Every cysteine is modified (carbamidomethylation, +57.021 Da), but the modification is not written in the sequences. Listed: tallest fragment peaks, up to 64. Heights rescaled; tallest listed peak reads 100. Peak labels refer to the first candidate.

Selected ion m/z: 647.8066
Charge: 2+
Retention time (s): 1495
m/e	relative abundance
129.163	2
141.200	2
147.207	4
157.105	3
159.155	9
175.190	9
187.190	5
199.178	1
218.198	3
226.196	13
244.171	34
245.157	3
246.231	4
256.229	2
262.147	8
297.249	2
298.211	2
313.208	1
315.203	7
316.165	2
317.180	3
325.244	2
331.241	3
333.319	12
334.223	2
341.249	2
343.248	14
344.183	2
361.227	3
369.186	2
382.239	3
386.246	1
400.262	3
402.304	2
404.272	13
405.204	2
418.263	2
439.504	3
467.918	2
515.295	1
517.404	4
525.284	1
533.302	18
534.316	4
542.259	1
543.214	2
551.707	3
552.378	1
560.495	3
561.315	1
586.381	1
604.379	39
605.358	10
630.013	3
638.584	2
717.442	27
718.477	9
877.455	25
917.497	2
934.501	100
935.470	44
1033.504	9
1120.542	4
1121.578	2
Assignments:
- y10, 1033.504
- y11 +S, 1120.542
- y3-NH3, 316.165
Interpretation: SSSVGCLAEASAR
Certainty: 0.60
Precursor neutral mass: 1293.599 Da

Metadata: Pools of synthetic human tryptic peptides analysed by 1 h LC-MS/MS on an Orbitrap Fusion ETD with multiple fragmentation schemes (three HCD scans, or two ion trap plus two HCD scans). Sample conditions: run type: standard. Fragmentation = HCD. The peptides are synthetic standards.